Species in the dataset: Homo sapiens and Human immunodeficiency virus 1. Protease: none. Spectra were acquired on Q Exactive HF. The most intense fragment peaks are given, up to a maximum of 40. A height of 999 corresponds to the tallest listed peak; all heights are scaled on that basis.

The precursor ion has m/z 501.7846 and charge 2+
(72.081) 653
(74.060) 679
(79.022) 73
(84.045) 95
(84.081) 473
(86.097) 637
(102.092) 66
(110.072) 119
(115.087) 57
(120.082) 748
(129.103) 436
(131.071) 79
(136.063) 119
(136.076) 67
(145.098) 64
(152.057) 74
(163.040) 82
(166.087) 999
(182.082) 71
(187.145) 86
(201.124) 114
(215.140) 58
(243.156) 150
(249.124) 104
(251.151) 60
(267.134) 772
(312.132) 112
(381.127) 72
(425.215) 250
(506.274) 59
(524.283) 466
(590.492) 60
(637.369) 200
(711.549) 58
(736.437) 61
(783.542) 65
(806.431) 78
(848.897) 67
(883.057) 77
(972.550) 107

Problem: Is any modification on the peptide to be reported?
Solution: No modifications to list.

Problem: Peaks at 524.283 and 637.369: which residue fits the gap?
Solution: Between the peaks lies a gap of 113.086, matching leucine or isoleucine (L/I), for which the residue mass is 113.084.

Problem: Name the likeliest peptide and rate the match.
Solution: SSHLVLVTF
Reliability: confident

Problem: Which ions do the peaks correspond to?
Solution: 72.081 is immonium V, 74.060 is immonium T, 86.097 is immonium L/I, 110.072 is immonium H, 120.082 is immonium F, 166.087 is y1, 201.124 is int. VT, 249.124 is y2-H2O, 251.151 is int. HL, 267.134 is y2, 312.132 is b3, 425.215 is b4, 506.274 is b5-H2O, 524.283 is b5, 637.369 is b6, 736.437 is b7

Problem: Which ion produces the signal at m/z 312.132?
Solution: At m/z 312.132: b3, corresponding to the first 3 residues (SSH), charge 1+.

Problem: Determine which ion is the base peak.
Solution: Ion y1 is the peak at m/z 166.087: the last residue (F), charge 1+.

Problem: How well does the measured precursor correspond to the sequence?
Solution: Taking 501.7846 as the calculated m/z, the error equals +0.1 ppm.